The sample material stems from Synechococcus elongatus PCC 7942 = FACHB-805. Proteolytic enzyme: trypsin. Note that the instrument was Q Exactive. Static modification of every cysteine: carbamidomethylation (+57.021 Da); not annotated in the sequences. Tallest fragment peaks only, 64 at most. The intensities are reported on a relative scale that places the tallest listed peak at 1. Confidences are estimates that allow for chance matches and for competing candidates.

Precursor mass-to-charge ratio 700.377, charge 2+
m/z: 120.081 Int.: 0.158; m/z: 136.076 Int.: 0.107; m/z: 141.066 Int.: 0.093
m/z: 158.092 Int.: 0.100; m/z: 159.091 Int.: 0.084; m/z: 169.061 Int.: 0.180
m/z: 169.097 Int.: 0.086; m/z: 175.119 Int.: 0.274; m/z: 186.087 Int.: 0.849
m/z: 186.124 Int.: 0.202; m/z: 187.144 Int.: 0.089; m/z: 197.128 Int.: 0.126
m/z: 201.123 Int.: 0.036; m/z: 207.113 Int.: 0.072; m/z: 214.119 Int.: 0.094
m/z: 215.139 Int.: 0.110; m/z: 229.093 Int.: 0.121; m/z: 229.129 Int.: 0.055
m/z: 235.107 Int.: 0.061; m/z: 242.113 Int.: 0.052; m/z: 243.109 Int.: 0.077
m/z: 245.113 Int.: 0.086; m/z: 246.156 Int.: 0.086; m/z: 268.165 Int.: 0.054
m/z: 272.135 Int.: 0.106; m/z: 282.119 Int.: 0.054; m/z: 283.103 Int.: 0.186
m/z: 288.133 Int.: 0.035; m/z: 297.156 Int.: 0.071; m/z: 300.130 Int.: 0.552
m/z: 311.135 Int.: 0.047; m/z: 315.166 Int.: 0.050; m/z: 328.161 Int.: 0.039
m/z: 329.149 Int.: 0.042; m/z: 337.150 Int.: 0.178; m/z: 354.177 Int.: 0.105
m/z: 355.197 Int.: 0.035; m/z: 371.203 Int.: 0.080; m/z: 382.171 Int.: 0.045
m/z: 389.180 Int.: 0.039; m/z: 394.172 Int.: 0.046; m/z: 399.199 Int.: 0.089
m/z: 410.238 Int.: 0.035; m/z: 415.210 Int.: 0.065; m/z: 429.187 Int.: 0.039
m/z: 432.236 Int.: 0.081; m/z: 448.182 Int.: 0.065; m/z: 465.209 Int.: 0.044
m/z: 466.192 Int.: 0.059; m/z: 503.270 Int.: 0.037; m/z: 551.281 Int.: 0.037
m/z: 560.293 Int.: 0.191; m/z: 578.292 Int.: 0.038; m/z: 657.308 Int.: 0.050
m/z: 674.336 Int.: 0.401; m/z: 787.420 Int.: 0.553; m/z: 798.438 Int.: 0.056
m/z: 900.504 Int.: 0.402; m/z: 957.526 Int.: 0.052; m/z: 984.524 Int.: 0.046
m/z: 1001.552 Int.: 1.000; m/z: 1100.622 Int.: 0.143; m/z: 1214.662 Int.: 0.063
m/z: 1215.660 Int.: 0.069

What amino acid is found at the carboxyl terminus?
R = arginine.

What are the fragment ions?
mz,ion
1001.552,y9
186.087,b2
787.420,y7
300.130,b3
900.504,y8
674.336,y6
175.119,y1
186.124,internal NV-28
560.293,y5
283.103,b3-17
169.061,b2-17
1100.622,y10
197.128,internal TL-18
229.093,internal NN
215.139,internal TL
272.135,a3
158.092,a2
214.119,internal NV
399.199,b4
187.144,internal TL-28
246.156,y2
159.091,imm. W
432.236,y3
371.203,a4
243.109,internal NGA
297.156,internal NVT-18
1215.660,y11 isotope
415.210,y3-17
1214.662,y11
229.129,y2-17
282.119,b3-18
315.166,internal NVT
657.308,y6-17
984.524,y9-17
382.171,b4-17
429.187,internal NGAW
328.161,internal NNV
503.270,y4
201.123,internal VT

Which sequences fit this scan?
ANNVTLINGAWAR
Match confidence: secure, 99%
Runners-up: n/a

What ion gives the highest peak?
m/z 1001.552 is assigned as y9, that is, the last 9 residues (TLINGAWAR), charge 1+.